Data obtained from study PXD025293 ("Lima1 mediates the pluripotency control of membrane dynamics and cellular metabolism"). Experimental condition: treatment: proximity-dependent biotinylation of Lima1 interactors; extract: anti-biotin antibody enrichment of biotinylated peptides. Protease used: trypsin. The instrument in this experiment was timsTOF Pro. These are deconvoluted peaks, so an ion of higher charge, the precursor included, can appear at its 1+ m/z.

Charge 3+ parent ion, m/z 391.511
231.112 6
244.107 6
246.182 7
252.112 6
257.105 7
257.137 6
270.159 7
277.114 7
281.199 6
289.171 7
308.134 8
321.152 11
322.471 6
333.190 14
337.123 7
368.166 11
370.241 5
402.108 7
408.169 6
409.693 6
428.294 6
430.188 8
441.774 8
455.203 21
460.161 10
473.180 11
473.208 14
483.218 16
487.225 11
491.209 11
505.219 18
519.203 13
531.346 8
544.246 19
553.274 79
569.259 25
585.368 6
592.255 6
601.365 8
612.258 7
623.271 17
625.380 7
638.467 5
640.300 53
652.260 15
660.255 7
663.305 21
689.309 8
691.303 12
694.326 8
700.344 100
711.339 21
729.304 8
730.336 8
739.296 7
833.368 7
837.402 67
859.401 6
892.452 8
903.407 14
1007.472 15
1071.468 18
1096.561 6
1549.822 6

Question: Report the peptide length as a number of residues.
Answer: It contains 9 residues.

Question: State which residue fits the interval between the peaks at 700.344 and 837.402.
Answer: The gap amounts to 137.058; the matching residue is histidine (H) at residue mass 137.059.

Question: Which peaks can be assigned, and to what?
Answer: 333.190 is y(2)+, 473.180 is b(4)+, 505.219 is int(HFYG), 519.203 is int(SM[+15.9949]HF), 553.274 is y(4)+, 700.344 is y(5)+, 837.402 is y(6)+, 1007.472 is y(8)-CH4SO+, 1071.468 is y(8)+

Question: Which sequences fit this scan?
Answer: TSM[+15.9949]HFYGWK
How sure: very strong, 98%
Lower-ranked matches: nothing close